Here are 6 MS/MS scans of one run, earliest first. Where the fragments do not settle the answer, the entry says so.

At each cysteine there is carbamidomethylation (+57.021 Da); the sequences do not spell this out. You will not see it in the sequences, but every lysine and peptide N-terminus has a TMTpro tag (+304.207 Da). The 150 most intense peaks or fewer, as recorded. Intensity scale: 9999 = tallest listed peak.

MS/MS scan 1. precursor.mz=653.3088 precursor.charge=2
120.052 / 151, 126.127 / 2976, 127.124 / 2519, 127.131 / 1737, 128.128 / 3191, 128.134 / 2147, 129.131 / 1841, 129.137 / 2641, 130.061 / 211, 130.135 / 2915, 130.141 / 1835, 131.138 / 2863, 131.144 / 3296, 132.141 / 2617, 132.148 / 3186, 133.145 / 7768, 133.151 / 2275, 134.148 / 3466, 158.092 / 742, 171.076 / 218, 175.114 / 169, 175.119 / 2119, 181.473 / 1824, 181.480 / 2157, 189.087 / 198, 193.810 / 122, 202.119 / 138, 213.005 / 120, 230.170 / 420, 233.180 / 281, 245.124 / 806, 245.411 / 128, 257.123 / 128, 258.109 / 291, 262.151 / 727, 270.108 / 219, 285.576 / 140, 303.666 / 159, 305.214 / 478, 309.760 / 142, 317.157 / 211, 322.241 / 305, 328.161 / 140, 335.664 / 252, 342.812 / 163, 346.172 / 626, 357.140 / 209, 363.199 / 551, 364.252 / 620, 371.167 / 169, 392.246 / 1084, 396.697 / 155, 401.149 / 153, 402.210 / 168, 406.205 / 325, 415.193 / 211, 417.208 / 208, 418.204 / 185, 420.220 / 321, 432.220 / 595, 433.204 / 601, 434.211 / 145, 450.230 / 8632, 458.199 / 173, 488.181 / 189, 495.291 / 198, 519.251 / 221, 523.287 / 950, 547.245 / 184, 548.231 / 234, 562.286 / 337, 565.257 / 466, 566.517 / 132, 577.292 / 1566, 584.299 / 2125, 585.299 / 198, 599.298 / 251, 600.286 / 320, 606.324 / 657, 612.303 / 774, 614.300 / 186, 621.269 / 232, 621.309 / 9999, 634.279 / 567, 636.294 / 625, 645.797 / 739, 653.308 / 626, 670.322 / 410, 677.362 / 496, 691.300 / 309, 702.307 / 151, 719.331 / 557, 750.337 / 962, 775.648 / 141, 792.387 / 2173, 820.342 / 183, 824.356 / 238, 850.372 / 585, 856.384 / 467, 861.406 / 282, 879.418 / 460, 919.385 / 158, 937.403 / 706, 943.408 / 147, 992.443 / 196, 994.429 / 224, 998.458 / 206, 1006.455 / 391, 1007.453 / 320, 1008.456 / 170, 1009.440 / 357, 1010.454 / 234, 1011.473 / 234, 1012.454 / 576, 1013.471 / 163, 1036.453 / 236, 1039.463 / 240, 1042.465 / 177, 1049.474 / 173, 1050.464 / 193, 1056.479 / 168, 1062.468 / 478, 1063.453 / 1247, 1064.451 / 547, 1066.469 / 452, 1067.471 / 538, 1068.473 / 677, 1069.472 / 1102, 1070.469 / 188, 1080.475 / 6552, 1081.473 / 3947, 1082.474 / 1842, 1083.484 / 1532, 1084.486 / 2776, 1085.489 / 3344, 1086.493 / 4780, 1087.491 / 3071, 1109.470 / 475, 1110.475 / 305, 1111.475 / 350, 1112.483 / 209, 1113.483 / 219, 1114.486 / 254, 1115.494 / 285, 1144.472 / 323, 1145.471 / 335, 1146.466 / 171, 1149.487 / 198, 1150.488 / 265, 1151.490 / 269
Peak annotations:
mz,ion
126.127,tag reporter
127.124,tag reporter
127.131,tag reporter
128.128,tag reporter
128.134,tag reporter
129.131,tag reporter
129.137,tag reporter
130.135,tag reporter
130.141,tag reporter
131.138,tag reporter
131.144,tag reporter
132.141,tag reporter
132.148,tag reporter
133.145,tag reporter
133.151,tag reporter
134.148,tag reporter
158.092,y1-NH3
175.119,y1
245.124,y2-NH3
262.151,y2
305.214,intact tag
346.172,y3-NH3
363.199,y3
364.252,a1
392.246,b1
432.220,y4-H2O
433.204,y4-NH3
434.211,y4-NH3+i
450.230,y4
495.291,a2
523.287,b2
547.245,y5-H2O
548.231,y5-NH3
565.257,y5
606.324,b3-CH4SO
621.309,precursor-CH4SO^2
636.294,y6
653.308,precursor^2
670.322,b3
677.362,b4-CH4SO
719.331,y7-CH4SO
792.387,b5-CH4SO
850.372,y8-CH4SO
856.384,b5
879.418,b6-CH4SO
1113.483,b8-H2O
1114.486,b8-H2O+i
1115.494,b8-H2O+2i
Peptide call: SMM[Oxidation]ADSTSR (0.95)
Chemical formula: C44[13C]7H89N13[15N]2O20S2 | Monoisotopic mass: 1304.6025 Da | Intensity explained: 58% | Bonds covered: 8 of 8 | Precursor neutral mass: 1304.603 Da

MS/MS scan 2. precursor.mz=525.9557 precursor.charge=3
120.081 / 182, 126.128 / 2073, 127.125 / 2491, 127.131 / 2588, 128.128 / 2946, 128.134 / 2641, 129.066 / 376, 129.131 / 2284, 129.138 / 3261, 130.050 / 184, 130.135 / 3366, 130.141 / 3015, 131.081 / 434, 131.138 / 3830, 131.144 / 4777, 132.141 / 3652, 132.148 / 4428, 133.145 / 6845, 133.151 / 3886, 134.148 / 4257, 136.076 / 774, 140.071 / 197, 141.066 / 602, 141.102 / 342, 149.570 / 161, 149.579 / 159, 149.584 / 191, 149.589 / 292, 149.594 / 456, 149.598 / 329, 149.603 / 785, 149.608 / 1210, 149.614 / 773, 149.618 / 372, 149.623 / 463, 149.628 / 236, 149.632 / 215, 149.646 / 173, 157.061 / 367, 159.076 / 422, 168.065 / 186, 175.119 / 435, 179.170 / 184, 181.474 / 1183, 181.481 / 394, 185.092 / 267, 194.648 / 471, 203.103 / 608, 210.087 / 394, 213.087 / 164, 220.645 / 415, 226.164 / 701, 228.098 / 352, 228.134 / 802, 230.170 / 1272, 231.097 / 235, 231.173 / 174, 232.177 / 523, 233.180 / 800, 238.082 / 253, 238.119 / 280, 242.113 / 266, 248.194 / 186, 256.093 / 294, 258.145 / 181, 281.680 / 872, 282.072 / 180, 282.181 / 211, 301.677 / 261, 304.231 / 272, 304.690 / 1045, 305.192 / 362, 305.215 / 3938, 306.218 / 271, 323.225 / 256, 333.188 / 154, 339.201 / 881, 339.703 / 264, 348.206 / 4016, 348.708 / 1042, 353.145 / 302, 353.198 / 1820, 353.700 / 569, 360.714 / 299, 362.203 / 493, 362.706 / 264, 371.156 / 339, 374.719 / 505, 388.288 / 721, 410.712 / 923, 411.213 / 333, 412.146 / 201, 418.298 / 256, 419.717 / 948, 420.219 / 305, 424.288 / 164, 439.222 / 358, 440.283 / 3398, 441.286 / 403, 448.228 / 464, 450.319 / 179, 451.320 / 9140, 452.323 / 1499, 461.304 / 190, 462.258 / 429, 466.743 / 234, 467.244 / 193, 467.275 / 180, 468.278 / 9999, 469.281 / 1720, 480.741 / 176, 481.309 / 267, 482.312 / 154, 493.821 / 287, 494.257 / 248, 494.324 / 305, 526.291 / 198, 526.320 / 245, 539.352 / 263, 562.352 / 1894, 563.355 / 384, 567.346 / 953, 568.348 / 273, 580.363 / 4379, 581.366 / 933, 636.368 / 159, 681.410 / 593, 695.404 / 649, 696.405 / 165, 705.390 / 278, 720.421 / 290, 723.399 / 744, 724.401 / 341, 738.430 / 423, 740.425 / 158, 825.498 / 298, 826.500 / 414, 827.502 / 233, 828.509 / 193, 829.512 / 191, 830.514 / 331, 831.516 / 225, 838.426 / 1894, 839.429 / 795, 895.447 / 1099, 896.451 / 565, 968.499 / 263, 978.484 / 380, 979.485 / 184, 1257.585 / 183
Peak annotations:
mz,ion
126.128,tag reporter
127.125,tag reporter
127.131,tag reporter
128.128,tag reporter
128.134,tag reporter
129.066,int. S[Dehydrated]S-CO
129.131,tag reporter
129.138,tag reporter
130.135,tag reporter
130.141,tag reporter
131.081,int. GT-CO
131.138,tag reporter
131.144,tag reporter
132.141,tag reporter
132.148,tag reporter
133.145,tag reporter
133.151,tag reporter
134.148,tag reporter
136.076,immonium Y
141.066,int. GT-H2O
157.061,int. S[Dehydrated]S
159.076,int. GT
203.103,int. TE-CO
213.087,int. TE-H2O
226.164,y1^2
231.097,int. TE
281.680,y2-H2O^2
282.181,y2-H2O^2+i
305.215,intact tag
306.218,intact tag+i
360.714,y4-H2O^2
371.156,int. VS[Dehydrated]SD
440.283,a1
441.286,a1+i
451.320,y1
452.323,y1+i
468.278,b1
469.281,b1+i
539.352,a2
562.352,y2-H2O
563.355,y2-H2O+i
567.346,b2
568.348,b2+i
580.363,y2
581.366,y2+i
636.368,b3
681.410,y3
695.404,a4
696.405,a4+i
705.390,b4-H2O
720.421,y4-H2O
723.399,b4
724.401,b4+i
738.430,y4
838.426,b5
839.429,b5+i
895.447,b6
896.451,b6+i
978.484,b7-H2O
979.485,b7-H2O+i
Peptide call: YVS[Dehydrated]SDGTEK (0.50); YVSS[Dehydrated]DGTEK (0.35)
The fragments leave the site open.
Organism: Mus musculus | Precursor neutral mass: 1574.845 Da

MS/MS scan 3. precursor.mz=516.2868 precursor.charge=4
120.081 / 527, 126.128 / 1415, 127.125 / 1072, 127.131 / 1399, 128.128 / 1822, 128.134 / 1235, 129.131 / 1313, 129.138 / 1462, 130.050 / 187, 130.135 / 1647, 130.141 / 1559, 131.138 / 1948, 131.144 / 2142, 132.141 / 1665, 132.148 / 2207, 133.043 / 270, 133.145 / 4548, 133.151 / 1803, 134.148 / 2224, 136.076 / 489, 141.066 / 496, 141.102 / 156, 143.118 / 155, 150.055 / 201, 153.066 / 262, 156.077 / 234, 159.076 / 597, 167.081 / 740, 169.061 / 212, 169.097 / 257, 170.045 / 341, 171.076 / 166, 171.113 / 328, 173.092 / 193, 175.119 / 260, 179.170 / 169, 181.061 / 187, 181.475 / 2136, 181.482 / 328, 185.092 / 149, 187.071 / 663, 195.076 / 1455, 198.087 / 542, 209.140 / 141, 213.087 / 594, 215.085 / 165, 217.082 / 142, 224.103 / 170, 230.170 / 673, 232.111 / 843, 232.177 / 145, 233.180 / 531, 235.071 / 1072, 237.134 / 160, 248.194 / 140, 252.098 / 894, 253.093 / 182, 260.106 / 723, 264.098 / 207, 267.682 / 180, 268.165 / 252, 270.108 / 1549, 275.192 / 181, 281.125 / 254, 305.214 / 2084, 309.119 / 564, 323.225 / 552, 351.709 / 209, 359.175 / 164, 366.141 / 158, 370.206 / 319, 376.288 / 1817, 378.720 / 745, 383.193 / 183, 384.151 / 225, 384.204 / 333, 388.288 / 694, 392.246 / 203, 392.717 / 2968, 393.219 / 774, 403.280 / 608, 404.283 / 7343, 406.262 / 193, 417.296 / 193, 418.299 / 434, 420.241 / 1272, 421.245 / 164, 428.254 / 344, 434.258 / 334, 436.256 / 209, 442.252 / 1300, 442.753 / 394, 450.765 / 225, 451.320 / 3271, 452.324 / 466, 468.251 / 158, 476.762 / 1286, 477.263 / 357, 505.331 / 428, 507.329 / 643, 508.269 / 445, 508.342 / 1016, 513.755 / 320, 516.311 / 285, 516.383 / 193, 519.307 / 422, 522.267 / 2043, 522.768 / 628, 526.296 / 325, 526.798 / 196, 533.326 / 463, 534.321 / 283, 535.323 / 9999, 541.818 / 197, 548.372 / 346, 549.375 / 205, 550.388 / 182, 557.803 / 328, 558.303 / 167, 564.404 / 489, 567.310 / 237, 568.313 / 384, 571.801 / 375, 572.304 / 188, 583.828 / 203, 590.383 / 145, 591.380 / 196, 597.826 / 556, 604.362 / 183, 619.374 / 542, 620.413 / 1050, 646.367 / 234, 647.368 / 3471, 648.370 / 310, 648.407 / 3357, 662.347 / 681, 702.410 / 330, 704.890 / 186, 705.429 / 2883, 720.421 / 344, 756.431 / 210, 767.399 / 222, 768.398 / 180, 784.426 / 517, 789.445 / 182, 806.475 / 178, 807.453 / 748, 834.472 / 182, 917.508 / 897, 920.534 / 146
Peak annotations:
mz,ion
126.128,tag reporter
127.125,tag reporter
127.131,tag reporter
128.128,tag reporter
128.134,tag reporter
129.131,tag reporter
129.138,tag reporter
130.135,tag reporter
130.141,tag reporter
131.138,tag reporter
131.144,tag reporter
132.141,tag reporter
132.148,tag reporter
133.043,immonium C(cam)
133.145,tag reporter
133.151,tag reporter
134.148,tag reporter
252.098,int. ET[Dehydrated]G-H2O
270.108,int. ET[Dehydrated]G
305.214,intact tag
351.709,y4-H2O^2
359.175,int. VCV
384.204,b4-NH3^2
392.246,a1
392.717,b4^2
393.219,b4^2+i
420.241,b1
421.245,b1+i
442.252,b5^2
442.753,b5^2+i
451.320,y1
452.324,y1+i
505.331,a2
508.342,y2
513.755,b6-NH3^2
522.267,b6^2
522.768,b6^2+i
533.326,b2
571.801,b7^2
572.304,b7^2+i
591.380,y3
619.374,a3
647.368,b3
648.370,b3+i
702.410,y4-H2O
720.421,y4
756.431,a4
767.399,b4-NH3
768.398,b4-NH3+i
784.426,b4
789.445,y5-H2O
807.453,y5
920.534,y6
Peptide call: DLNHVCVISET[Dehydrated]GK (0.75); DLNHVCVISE[Dehydrated]TGK (0.10)
The fragments leave the site open.
Precursor neutral mass: 2061.118 Da

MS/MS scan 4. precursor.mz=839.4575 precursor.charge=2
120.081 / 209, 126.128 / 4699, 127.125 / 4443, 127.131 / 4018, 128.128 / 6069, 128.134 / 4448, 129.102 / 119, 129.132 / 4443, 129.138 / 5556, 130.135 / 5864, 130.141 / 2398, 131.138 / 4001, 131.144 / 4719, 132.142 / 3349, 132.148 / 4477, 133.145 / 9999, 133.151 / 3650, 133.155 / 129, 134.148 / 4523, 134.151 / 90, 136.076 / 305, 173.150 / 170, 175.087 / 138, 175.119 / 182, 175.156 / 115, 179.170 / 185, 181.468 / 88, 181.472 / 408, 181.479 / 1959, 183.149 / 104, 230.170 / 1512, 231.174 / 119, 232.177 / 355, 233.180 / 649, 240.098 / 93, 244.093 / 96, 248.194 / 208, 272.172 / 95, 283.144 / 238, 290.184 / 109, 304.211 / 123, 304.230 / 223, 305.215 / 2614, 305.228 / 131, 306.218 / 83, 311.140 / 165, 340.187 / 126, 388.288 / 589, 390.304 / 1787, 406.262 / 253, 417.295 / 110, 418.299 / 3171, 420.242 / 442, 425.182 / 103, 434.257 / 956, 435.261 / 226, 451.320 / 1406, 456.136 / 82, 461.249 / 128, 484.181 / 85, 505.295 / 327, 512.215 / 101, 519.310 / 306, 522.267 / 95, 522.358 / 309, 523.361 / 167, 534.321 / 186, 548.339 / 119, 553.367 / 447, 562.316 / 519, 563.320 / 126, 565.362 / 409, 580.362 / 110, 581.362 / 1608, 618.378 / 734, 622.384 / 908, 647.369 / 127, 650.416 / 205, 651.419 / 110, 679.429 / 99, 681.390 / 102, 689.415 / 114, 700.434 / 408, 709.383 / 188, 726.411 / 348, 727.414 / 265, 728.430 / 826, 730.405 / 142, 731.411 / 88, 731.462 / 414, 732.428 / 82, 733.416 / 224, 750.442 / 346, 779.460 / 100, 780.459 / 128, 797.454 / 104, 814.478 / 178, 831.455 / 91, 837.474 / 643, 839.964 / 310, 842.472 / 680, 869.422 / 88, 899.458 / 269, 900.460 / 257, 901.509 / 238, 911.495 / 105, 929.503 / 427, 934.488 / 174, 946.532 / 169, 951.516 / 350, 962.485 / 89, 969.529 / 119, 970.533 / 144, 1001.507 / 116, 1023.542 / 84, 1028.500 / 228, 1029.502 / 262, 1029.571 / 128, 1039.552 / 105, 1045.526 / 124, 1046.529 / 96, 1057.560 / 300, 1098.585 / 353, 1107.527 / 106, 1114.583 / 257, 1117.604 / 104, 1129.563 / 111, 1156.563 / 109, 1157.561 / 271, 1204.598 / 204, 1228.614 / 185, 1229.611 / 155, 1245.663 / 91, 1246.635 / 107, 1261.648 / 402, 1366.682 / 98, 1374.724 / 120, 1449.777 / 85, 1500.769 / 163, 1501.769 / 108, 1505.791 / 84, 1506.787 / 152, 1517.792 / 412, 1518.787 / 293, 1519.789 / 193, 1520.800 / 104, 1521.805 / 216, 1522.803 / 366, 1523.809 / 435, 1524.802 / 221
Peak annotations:
mz,ion
120.081,immonium F
126.128,tag reporter
127.125,tag reporter
127.131,tag reporter
128.128,tag reporter
128.134,tag reporter
129.132,tag reporter
129.138,tag reporter
130.135,tag reporter
130.141,tag reporter
131.138,tag reporter
131.144,tag reporter
132.142,tag reporter
132.148,tag reporter
133.145,tag reporter
133.151,tag reporter
133.155,tag reporter
134.148,tag reporter
134.151,tag reporter
305.215,intact tag
306.218,intact tag+i
406.262,a1
434.257,b1
435.261,b1+i
451.320,y1
522.358,y2
523.361,y2+i
534.321,a2
562.316,b2
563.320,b2+i
650.416,y3
651.419,y3+i
681.390,a3
709.383,b3
779.460,y4
899.458,b4
900.460,b4+i
951.516,y5-H2O
969.529,y5
970.533,y5+i
1028.500,b5
1029.502,b5+i
1098.585,y6-H2O
1156.563,b6
Peptide call: EQFW[Trp->Kynurenin]EQAK (0.90)
Chemical formula: C64[13C]14H118N14[15N]4O22 | Monoisotopic mass: 1676.9019 Da | Intensity explained: 73% | Bonds covered: 7 of 7 | Precursor neutral mass: 1676.900 Da

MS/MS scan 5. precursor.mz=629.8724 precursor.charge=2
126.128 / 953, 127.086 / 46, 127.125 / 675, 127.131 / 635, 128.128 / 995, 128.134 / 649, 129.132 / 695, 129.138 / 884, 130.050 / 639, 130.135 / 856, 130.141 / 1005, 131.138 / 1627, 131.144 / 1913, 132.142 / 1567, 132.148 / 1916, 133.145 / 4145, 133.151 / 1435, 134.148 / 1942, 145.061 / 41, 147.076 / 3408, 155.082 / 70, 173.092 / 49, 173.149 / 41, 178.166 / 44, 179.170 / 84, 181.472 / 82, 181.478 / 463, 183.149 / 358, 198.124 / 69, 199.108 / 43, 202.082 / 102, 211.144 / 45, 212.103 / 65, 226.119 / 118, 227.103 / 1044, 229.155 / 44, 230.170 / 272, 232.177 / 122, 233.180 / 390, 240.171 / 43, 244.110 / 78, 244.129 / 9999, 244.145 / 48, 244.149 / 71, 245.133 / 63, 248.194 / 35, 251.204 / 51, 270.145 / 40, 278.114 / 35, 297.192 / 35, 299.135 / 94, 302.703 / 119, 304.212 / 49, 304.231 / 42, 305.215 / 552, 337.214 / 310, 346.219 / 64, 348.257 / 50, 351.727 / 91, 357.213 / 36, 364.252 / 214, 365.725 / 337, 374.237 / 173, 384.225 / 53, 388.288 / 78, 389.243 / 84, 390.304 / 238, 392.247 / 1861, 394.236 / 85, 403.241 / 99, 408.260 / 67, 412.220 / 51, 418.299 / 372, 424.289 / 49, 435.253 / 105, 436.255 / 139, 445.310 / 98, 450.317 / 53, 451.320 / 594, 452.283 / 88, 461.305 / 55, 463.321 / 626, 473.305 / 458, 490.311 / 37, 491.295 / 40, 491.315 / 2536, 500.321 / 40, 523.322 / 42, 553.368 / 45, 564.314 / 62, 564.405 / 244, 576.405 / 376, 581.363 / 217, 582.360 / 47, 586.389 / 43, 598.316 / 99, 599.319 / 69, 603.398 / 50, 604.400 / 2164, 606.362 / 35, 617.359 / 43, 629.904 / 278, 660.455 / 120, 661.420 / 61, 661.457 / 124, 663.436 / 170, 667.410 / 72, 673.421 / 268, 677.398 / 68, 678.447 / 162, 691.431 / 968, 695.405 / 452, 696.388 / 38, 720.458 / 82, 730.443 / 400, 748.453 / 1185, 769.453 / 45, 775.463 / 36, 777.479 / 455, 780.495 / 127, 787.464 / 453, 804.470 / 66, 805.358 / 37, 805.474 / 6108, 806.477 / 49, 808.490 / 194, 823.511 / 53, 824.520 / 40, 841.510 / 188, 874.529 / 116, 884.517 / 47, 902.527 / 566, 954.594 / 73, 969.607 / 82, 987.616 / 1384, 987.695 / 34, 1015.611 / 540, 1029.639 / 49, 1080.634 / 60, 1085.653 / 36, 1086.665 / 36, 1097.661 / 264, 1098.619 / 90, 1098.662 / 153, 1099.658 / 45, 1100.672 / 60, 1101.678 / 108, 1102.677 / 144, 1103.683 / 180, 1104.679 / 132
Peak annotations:
mz,ion
126.128,tag reporter
127.086,int. GP-CO
127.125,tag reporter
127.131,tag reporter
128.128,tag reporter
128.134,tag reporter
129.132,tag reporter
129.138,tag reporter
130.135,tag reporter
130.141,tag reporter
131.138,tag reporter
131.144,tag reporter
132.142,tag reporter
132.148,tag reporter
133.145,tag reporter
133.151,tag reporter
134.148,tag reporter
145.061,int. SG
147.076,y1
155.082,int. GP
183.149,int. PL-CO
202.082,int. SGG
211.144,int. PL
212.103,int. GGP
226.119,y2-H2O
227.103,y2-NH3
244.129,y2
245.133,y2+i
299.135,int. SGGP
305.215,intact tag
357.213,y3
364.252,a1
392.247,b1
436.255,y4-H2O
463.321,a2
473.305,b2-H2O
491.315,b2
576.405,a3
586.389,b3-H2O
604.400,b3
663.436,a4
673.421,b4-H2O
691.431,b4
720.458,a5
730.443,b5-H2O
748.453,b5
777.479,a6
787.464,b6-H2O
805.474,b6
806.477,b6+i
874.529,a7
884.517,b7-H2O
902.527,b7
987.616,a8
1015.611,b8
Peptide call: SVLSGGPLPQ (0.99)
Chemical formula: C50[13C]7H96N12[15N]2O17 | Monoisotopic mass: 1257.7253 Da | Intensity explained: 84% | Bonds covered: 9 of 9 | Precursor neutral mass: 1257.730 Da

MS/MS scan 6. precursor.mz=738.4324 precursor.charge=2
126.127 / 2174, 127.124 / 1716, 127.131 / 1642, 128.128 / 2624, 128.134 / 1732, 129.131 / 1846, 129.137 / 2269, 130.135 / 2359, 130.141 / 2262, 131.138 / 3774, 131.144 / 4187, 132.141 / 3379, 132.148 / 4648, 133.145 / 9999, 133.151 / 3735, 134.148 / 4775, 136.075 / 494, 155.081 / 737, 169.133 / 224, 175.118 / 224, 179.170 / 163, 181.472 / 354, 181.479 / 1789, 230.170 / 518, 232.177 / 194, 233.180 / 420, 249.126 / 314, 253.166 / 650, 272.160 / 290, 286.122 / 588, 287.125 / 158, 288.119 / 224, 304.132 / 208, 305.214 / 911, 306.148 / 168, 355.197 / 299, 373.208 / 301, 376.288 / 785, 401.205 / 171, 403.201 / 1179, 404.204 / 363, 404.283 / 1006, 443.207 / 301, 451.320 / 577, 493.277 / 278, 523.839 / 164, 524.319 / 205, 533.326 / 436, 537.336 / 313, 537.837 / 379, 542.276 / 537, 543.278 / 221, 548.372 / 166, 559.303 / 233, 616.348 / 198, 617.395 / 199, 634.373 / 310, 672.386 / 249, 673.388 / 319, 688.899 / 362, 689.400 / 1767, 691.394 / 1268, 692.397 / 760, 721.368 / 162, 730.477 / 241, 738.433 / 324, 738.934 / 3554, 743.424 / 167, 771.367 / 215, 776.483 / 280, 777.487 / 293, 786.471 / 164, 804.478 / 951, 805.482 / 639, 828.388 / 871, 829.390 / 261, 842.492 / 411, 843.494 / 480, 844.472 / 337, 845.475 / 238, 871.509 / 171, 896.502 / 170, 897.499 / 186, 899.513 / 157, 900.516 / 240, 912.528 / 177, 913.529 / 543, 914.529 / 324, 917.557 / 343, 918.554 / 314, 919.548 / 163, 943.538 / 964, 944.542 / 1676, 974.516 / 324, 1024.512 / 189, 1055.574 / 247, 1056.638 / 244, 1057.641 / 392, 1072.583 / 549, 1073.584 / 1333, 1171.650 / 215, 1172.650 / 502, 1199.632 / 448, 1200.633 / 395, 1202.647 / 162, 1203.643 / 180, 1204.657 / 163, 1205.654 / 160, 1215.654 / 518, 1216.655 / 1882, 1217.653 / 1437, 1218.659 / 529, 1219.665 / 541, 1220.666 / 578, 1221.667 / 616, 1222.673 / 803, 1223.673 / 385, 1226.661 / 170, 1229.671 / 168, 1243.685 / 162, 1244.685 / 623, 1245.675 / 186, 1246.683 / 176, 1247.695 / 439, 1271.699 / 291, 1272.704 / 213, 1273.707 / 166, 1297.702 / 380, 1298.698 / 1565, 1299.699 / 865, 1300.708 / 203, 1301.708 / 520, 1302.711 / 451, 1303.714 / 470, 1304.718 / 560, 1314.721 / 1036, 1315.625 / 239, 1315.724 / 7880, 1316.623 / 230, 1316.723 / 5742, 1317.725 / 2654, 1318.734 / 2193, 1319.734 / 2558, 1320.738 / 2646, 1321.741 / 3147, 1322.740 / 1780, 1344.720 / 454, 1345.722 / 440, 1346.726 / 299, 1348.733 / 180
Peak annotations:
mz,ion
126.127,tag reporter
127.124,tag reporter
127.131,tag reporter
128.128,tag reporter
128.134,tag reporter
129.131,tag reporter
129.137,tag reporter
130.135,tag reporter
130.141,tag reporter
131.138,tag reporter
131.144,tag reporter
132.141,tag reporter
132.148,tag reporter
133.145,tag reporter
133.151,tag reporter
134.148,tag reporter
249.126,y2
305.214,intact tag
306.148,y3
376.288,a1
403.201,y4
404.204,y4+i
404.283,b1
533.326,b2
537.336,b7^2
537.837,b7^2+i
542.276,y5-NH3
543.278,y5-NH3+i
559.303,y5
634.373,b3
672.386,y6
673.388,b4-H2O
691.394,b4
692.397,b4+i
738.433,precursor^2
776.483,a5
786.471,b5-H2O
804.478,b5
805.482,b5+i
842.492,y8
917.557,b6
918.554,b6+i
943.538,y9
1056.638,b7-NH3
1072.583,y10
Peptide call: VETGILRPGMV (0.99)
Chemical formula: C59[13C]7H115N15[15N]2O18S | Monoisotopic mass: 1474.8502 Da | Intensity explained: 48% | Bonds covered: 9 of 10 | Precursor neutral mass: 1474.850 Da

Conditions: Organisms in this study: Homo sapiens and Mus musculus. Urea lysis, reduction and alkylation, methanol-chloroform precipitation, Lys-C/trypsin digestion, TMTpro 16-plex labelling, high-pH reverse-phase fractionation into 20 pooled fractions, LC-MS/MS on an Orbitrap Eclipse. Experimental condition: run type: fraction series; material: hippocampus; tmt channels: wild type and Crbn knockout mice (4 each); fraction: 7. The digesting enzyme was trypsin. Tandem mass spectra were obtained on Orbitrap Eclipse by means of HCD fragmentation.